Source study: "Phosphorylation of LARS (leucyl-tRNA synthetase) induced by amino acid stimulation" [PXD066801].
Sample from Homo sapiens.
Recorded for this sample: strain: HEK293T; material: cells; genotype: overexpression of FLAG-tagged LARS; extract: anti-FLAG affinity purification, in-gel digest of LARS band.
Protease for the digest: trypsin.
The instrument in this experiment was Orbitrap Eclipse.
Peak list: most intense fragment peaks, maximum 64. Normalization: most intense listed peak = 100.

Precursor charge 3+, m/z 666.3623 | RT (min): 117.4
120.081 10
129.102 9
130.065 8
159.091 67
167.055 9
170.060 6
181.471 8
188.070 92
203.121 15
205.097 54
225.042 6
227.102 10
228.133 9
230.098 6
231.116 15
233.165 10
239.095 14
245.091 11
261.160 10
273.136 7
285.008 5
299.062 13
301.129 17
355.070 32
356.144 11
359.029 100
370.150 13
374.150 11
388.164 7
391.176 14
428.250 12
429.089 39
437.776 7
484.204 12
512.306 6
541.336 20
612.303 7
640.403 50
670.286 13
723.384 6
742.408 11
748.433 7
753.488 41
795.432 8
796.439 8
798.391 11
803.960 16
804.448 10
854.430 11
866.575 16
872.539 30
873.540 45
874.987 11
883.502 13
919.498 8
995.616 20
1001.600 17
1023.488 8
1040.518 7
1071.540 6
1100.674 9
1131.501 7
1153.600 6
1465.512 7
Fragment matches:
mz,ion
159.091,imm W
205.097,y1
356.144,internal PEE
391.176,y2
428.250,b4
484.204,internal PEEQ
541.336,b5
640.403,b6
670.286,internal PEEQW
753.488,b7
803.960,b14++
866.575,b8
995.616,b9
1131.501,y8
Possible identities:
* KGEILVIIEKPEEQWW (almost certain)
PTMs: none
Share of listed intensity explained: 32%
Bonds covered: 8 of 15
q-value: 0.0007
Observed mass: 1996.065 Da
Peptide ends: one end was not made by the enzyme
Residues whose order the peaks leave open: K1-I4, K10-Q14